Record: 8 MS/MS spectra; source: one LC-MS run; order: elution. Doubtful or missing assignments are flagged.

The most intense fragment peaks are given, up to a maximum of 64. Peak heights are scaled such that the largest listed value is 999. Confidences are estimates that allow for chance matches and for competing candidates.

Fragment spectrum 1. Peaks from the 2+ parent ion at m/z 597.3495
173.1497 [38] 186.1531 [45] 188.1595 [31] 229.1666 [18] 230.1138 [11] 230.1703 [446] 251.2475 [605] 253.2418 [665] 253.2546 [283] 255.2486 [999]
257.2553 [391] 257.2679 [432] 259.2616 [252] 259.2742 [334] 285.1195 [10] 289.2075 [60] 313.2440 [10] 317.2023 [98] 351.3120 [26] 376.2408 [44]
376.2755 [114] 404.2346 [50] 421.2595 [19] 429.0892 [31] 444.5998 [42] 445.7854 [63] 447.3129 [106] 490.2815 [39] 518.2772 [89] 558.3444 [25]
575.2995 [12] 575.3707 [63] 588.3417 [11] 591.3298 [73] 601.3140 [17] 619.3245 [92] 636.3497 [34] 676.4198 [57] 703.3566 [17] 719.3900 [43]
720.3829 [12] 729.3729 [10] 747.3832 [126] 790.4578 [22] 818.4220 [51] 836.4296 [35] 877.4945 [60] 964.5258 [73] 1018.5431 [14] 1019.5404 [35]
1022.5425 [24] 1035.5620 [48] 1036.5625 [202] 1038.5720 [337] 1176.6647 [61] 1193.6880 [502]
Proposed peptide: (+229.16)-SSNTQAK(+229.16) (very likely, 95%)
Molecular formula: C44[13C]8H90N12[15N]2O17
Interpreted peaks:
230.1703: intact tag
289.2075: a(1)
317.2023: b(1)
376.2408: a(2)
376.2755: y(1)
404.2346: b(2)
447.3129: y(2)
490.2815: a(3)
518.2772: b(3)
558.3444: y(3)-NH3
575.3707: y(3)
588.3417: parent-H2O²⁺
591.3298: a(4)
601.3140: b(4)-H2O
619.3245: b(4)
676.4198: y(4)
719.3900: a(5)
729.3729: b(5)-H2O
747.3832: b(5)
790.4578: y(5)
818.4220: b(6)
877.4945: y(6)
1193.6880: parent

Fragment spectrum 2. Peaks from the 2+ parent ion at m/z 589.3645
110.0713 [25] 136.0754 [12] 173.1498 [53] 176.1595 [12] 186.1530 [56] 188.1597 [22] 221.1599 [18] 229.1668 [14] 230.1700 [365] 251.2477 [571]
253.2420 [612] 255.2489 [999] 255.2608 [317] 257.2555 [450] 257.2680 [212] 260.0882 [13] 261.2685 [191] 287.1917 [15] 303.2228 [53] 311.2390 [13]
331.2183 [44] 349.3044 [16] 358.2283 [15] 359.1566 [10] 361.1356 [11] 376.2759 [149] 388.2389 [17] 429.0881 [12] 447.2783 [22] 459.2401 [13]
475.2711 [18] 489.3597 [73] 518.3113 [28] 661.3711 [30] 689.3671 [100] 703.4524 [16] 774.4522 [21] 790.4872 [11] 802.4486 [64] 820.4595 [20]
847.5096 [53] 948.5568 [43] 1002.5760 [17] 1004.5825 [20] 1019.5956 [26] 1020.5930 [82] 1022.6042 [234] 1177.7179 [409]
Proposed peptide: (+229.16)-TGSDVLK(+229.16) (toss-up, 60%)
Interpreted peaks:
230.1700: intact tag
303.2228: a(1)
331.2183: b(1)
376.2759: y(1)
388.2389: b(2)
447.2783: a(3)
475.2711: b(3)
489.3597: y(2)
661.3711: a(5)
689.3671: b(5)
703.4524: y(4)
774.4522: a(6)
790.4872: y(5)
802.4486: b(6)
847.5096: y(6)
1177.7179: parent

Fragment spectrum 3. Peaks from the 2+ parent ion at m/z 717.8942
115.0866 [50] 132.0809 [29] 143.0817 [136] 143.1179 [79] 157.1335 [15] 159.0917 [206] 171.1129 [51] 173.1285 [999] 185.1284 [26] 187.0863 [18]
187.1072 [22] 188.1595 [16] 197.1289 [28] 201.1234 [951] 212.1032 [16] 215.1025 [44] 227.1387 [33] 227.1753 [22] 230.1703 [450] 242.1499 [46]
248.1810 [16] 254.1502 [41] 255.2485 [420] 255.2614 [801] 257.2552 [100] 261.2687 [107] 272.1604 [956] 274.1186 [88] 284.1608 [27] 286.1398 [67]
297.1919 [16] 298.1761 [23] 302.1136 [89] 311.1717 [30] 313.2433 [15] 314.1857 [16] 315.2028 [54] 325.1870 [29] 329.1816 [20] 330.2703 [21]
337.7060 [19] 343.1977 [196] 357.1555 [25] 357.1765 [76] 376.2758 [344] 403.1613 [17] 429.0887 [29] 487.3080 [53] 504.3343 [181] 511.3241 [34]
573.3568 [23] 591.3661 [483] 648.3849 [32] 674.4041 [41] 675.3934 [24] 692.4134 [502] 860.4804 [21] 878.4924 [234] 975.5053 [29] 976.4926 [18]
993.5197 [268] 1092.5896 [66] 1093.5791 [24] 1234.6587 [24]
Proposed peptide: unassigned

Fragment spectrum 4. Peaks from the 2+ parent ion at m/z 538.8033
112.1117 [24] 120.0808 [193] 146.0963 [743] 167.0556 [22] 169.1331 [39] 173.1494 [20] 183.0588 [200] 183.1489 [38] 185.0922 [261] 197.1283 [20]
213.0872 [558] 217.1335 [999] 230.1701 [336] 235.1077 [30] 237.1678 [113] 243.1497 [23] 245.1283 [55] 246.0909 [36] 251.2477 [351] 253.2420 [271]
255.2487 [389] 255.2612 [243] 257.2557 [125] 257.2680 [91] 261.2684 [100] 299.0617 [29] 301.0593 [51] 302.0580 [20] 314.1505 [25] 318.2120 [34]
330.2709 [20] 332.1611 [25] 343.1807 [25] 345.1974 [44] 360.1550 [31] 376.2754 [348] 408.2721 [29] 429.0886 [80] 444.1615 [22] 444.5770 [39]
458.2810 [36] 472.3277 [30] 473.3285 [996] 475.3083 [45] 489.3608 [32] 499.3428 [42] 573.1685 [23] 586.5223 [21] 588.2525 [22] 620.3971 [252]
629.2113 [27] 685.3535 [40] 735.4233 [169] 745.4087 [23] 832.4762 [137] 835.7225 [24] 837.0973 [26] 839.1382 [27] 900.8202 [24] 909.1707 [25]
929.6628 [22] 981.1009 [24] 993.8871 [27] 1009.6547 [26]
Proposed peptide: no peptide assigned

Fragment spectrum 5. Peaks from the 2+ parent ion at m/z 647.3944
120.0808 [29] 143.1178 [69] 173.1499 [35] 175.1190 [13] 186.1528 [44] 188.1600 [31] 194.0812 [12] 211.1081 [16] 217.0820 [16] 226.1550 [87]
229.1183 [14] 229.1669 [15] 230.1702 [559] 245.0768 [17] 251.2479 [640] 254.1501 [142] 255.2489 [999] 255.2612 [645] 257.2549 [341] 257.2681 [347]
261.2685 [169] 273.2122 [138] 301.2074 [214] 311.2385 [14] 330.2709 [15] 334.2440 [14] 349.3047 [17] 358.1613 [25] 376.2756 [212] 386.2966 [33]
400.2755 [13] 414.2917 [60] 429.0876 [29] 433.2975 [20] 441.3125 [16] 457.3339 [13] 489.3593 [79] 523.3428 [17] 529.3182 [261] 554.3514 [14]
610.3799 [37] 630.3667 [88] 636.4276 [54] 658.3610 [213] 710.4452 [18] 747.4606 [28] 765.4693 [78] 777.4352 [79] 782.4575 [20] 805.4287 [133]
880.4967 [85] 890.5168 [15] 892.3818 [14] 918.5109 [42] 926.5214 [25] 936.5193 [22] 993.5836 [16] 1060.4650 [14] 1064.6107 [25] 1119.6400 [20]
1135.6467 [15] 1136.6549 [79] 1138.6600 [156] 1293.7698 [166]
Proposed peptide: (+229.16)-AIDEFLK(+229.16) (very likely, 95%)
Molecular formula: C55[13C]8H102N10[15N]2O16
Interpreted peaks:
120.0808: Imm-F
230.1702: intact tag
273.2122: a(1)
301.2074: b(1)
358.1613: internal IDE
376.2756: y(1)
386.2966: a(2)
414.2917: b(2)
489.3593: y(2)
529.3182: b(3)
630.3667: a(4)
636.4276: y(3)
658.3610: b(4)
747.4606: y(4)-H2O
765.4693: y(4)
777.4352: a(5)
805.4287: b(5)
880.4967: y(5)
890.5168: a(6)
918.5109: b(6)
993.5836: y(6)

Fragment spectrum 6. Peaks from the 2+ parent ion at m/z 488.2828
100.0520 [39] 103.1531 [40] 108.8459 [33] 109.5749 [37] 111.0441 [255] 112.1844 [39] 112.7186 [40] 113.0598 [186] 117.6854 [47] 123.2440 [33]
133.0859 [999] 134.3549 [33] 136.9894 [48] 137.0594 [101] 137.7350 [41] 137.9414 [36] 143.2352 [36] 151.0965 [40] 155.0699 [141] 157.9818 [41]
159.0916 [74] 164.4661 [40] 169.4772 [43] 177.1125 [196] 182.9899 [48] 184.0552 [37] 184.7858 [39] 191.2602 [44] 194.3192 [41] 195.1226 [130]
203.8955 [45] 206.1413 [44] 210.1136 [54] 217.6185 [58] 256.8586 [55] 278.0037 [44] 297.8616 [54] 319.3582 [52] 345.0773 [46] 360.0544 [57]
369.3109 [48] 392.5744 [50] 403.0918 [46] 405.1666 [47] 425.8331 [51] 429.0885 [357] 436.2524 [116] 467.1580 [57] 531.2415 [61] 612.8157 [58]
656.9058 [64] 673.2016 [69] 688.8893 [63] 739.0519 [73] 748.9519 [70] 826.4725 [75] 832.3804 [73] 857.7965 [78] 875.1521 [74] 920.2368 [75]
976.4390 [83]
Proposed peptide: unassigned

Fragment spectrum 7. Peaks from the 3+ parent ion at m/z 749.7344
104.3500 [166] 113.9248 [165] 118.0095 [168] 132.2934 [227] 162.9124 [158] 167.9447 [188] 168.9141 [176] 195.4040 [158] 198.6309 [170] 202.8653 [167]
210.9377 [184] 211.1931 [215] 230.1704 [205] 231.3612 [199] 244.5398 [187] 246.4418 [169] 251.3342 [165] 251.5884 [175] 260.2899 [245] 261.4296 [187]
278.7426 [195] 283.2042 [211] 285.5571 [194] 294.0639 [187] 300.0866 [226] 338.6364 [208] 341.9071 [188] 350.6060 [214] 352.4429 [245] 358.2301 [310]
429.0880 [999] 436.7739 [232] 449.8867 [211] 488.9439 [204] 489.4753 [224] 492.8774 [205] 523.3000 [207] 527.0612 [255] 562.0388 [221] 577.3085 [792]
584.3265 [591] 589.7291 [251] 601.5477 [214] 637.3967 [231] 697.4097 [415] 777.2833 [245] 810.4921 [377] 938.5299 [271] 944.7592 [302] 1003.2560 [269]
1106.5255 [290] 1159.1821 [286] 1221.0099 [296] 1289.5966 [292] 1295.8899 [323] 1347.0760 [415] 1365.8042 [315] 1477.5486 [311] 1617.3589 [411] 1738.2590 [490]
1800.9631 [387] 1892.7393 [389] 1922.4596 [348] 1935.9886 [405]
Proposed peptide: (+229.16)-QPELLPASLTFEDPSAFR (likely, 75%)
Interpreted peaks:
230.1704: intact tag
358.2301: b(1)
577.3085: y(5)
584.3265: b(3)
697.4097: b(4)
810.4921: b(5)

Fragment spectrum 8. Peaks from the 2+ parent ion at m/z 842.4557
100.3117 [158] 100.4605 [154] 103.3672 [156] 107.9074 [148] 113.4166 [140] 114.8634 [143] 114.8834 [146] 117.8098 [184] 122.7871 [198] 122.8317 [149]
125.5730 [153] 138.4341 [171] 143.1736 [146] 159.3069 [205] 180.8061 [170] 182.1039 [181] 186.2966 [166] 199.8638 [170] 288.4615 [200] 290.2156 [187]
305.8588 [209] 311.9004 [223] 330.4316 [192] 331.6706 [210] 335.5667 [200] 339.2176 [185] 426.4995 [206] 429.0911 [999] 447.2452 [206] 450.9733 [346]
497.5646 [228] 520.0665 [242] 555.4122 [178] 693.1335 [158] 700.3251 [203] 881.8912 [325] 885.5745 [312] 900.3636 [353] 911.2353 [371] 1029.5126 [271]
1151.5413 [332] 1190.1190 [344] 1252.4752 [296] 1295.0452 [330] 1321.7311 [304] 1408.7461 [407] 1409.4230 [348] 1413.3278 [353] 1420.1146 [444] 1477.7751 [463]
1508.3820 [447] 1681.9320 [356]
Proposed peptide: no confident match

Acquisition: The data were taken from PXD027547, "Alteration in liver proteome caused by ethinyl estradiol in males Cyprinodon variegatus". Sample source (organism): Cyprinodon variegatus. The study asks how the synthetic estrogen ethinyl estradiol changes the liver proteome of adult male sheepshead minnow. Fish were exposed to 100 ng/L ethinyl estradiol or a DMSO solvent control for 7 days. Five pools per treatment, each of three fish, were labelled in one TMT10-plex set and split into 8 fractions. Sample conditions: run type: fraction series; material: liver; sex: male; TMT mix: 5 ethinyl estradiol 100 ng/L pools and 5 solvent control (DMSO) pools; time: 7 days exposure. The peptides result from digestion with trypsin. Instrument | LTQ Orbitrap Elite.